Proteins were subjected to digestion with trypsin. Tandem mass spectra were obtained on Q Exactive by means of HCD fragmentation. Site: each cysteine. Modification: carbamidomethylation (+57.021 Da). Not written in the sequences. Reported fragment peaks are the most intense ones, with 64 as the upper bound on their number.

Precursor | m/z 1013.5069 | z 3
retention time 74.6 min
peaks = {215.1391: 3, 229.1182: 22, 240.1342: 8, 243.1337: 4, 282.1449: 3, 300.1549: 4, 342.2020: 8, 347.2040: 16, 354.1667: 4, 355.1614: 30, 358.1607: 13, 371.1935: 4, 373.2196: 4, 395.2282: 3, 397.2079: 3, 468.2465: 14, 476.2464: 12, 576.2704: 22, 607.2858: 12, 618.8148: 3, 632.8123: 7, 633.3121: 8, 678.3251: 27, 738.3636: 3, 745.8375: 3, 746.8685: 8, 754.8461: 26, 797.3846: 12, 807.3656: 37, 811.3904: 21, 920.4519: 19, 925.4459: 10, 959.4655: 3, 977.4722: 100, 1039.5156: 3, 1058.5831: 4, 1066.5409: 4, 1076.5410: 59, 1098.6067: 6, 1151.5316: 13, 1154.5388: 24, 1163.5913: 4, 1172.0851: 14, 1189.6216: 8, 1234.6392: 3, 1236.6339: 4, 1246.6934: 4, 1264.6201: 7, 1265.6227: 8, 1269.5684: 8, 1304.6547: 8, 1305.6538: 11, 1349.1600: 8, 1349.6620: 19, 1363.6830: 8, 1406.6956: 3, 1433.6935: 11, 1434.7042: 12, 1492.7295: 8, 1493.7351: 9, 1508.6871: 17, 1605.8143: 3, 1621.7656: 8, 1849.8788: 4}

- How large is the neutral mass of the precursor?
  Take the m/z, subtract 1.00728, multiply what remains by 3, and you get 3037.499 Da.

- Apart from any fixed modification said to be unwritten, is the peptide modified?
  None to report.

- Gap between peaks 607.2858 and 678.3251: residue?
  The match is alanine (A): gap 71.0393, residue mass 71.0371.

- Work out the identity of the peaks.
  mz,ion
347.20,y3+
476.25,y4+
607.29,y5+
678.33,y6+
807.37,y7+
920.45,y8+
977.47,y9+
1076.54,y10+
1189.62,y11+
1304.65,y12+
1433.69,y13+
1172.09,y21++
1349.16,y25++
229.12,b2+
342.20,b3+
1234.64,b12+
1363.68,b13+
1492.73,b14+
746.87,b14++
1605.81,b15+
1849.88,b17+
925.45,b17++
959.47,y9-H2O+
215.14,EI-CO internal
240.13,PAA internal
243.13,EI internal
282.14,VAE-H2O internal
300.15,VAE internal
355.16,PAAD internal
358.16,IED internal
371.19,GIEA internal
397.21,DLPA internal
1305.65,y12+ M+1
1349.66,y25++ M+1
1434.70,y13+ M+1
1493.74,b14+ M+1

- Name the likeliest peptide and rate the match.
  - IDLPAADPDRVAEEIEDIVGIEAMEATR [99%]

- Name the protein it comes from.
  Elongation factor 4 (lepA, B6EKN1), residues 133 to 160.